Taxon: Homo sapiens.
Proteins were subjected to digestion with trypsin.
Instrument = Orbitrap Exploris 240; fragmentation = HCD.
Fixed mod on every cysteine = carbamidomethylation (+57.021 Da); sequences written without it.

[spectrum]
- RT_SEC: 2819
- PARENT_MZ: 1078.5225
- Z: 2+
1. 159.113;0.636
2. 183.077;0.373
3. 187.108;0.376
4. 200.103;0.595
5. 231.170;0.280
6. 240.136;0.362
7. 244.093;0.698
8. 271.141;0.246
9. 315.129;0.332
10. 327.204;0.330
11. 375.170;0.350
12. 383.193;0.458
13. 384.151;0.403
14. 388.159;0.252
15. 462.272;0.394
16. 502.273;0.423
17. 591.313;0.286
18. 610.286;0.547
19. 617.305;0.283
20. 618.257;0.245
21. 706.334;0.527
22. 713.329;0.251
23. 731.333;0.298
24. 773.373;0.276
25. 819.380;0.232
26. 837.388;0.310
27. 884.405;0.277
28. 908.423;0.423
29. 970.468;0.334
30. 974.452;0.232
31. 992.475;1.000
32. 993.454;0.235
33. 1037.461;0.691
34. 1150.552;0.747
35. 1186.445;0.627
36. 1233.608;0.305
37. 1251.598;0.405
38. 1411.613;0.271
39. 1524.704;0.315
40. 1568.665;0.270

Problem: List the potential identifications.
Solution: FSKVEDMAELTCLNEASVL
Match probability: 99%
Competing matches: -

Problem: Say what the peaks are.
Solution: y2 231.170, b4 462.272, b5 591.313, b6 706.334, b7 837.388, b8 908.423, b9 1037.461, b10 1150.552, b11 1251.598, b12 1411.613, b13 1524.704, b15²⁺ 884.405, b7-H2O 819.380, b11-H2O²⁺ 617.305, internal NEA 315.129, internal LTC 375.170

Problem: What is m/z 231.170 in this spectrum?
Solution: The peak at m/z 231.170 is the ion y2, which here means the last 2 residues (VL), charge 1+.

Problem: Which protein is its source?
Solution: Myosin-10 (MYH10, P35580), residues 84 to 102; it is shared, with other genes numbering 2.